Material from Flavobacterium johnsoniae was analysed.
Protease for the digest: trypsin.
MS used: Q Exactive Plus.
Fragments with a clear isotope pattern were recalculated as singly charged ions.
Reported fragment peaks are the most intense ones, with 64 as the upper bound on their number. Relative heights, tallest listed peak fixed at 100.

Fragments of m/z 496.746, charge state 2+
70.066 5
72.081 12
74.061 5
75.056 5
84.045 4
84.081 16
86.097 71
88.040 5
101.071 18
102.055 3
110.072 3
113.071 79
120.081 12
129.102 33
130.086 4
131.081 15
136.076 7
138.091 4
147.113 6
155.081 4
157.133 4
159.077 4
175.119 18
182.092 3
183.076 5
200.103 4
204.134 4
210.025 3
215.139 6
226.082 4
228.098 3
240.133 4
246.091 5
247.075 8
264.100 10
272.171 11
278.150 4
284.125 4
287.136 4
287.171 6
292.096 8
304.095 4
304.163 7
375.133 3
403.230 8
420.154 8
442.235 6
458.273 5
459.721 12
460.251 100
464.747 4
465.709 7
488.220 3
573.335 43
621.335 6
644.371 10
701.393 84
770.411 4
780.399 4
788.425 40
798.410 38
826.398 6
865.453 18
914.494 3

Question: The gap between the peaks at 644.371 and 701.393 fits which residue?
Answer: gap=57.022; residue=glycine (G); residue mass=57.021

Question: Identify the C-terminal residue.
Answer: R (arginine).

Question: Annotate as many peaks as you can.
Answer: 460.251 y4, 701.393 y7, 86.097 imm. L/I, 573.335 y5, 788.425 y8, 175.119 y1, 72.081 imm. V, 644.371 y6, 264.100 a2, 292.096 b2, 420.154 b4, 403.230 y3, 304.163 y2, 287.171 y5^2+, 84.045 imm. E-H2O, 287.136 y2-NH3, 770.411 y8-H2O, 464.747 prec-CH4SO^2+, 102.055 imm. E, 228.098 b2-CH4SO

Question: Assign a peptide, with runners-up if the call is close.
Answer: (cam)-M(ox)SGAIGVER (90%)

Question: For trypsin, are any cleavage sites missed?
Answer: No missed cleavages.

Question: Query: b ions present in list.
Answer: b2 and b4.

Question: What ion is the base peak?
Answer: The peak at m/z 460.251 is assigned to y4, which represents the last 4 residues (GVER), charge 1+.